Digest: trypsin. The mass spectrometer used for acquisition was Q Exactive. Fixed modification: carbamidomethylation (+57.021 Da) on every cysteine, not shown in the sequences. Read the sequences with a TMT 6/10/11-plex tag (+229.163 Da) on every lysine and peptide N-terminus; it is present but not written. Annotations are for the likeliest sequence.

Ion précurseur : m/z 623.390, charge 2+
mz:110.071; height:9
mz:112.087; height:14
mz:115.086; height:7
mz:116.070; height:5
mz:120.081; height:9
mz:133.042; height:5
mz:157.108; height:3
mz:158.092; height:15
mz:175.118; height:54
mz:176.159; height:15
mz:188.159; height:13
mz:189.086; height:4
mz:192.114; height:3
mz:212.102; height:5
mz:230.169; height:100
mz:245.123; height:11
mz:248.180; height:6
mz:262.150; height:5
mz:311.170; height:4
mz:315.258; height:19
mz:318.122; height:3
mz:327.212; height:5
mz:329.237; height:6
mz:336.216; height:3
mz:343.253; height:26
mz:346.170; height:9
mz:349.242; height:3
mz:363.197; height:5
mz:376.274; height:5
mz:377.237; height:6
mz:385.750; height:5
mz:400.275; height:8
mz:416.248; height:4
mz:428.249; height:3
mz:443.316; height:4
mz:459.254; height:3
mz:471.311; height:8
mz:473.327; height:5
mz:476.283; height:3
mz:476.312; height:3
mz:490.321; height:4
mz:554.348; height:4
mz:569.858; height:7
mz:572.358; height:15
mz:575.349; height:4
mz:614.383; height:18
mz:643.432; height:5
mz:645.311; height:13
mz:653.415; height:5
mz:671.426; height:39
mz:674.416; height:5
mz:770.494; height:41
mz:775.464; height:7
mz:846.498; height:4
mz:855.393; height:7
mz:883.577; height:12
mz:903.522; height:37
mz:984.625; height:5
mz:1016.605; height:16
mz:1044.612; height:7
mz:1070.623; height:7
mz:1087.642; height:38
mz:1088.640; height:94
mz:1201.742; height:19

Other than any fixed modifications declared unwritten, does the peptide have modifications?
Nope.

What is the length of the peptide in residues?
Residues: 10.

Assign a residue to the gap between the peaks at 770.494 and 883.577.
With a residue mass of 113.084, leucine or isoleucine (L/I) matches the gap of 113.083.

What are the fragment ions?
175.118 is y1; 262.150 is y2; 363.197 is y3; 476.283 is y4; 575.349 is y5; 674.416 is y6; 775.464 is y7; 846.498 is y8; 903.522 is y9; 343.253 is b1; 400.275 is b2; 471.311 is b3; 572.358 is b4; 671.426 is b5; 770.494 is b6; 883.577 is b7; 984.625 is b8; 157.108 is y1-H2O; 158.092 is y1-NH3; 245.123 is y2-NH3; 346.170 is y3-NH3; 459.254 is y4-NH3; 554.348 is b4-H2O; 653.415 is b5-H2O; 315.258 is a1; 443.316 is a3; 643.432 is a5; 614.383 is p-H2O++; 189.086 is internal TS; 112.087 is imm(R-NH3); 230.169 is cleaved tag

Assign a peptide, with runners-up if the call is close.
1) LGATVVITSR (secure)

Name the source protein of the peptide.
2,4-dienoyl-CoA reductase, mitochondrial (NEMVEDRAFT_v1g235656, A7SLI5), residues 79 to 88.